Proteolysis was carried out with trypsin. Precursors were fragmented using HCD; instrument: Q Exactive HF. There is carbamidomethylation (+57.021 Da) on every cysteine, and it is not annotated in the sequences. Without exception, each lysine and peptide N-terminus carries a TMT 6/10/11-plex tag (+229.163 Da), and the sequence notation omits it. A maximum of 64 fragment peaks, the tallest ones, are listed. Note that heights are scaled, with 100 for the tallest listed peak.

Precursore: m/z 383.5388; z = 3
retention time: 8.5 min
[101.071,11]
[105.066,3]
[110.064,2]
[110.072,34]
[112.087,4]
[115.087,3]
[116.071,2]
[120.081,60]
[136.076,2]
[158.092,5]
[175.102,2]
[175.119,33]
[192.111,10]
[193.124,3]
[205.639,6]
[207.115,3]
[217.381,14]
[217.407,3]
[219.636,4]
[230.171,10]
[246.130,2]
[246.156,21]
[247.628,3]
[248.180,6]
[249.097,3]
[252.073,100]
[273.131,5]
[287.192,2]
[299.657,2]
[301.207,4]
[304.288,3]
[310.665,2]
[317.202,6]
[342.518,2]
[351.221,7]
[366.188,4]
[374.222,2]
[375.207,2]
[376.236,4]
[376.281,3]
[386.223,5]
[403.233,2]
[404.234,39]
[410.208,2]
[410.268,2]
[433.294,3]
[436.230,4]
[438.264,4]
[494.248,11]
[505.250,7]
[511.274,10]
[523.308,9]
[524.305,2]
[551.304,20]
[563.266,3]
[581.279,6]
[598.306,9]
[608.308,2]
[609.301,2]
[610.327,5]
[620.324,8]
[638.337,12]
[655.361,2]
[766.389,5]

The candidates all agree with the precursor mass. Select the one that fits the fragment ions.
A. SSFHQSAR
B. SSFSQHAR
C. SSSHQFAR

B
The counts of b and y ions that match are 7 for A, 11 for B and 4 for C.

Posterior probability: 0.99
Ion assignments: imm F at 120.081, b2 at 404.234, imm H at 110.072, y1 at 175.119, y2 at 246.156, b3 at 551.304, b4 at 638.337, y4-NH3 at 494.248, imm Q at 101.071, y3++ at 192.111, y4 at 511.274, cleaved tag at 230.171, a3 at 523.308, y5 at 598.306, b4-H2O at 620.324, b1 at 317.202, y5-NH3 at 581.279, b2-H2O at 386.223, b5 at 766.389, y1-NH3 at 158.092, a2 at 376.236, imm R-NH3 at 112.087, y3-NH3 at 366.188, y4-NH3++ at 247.628, y5++ at 299.657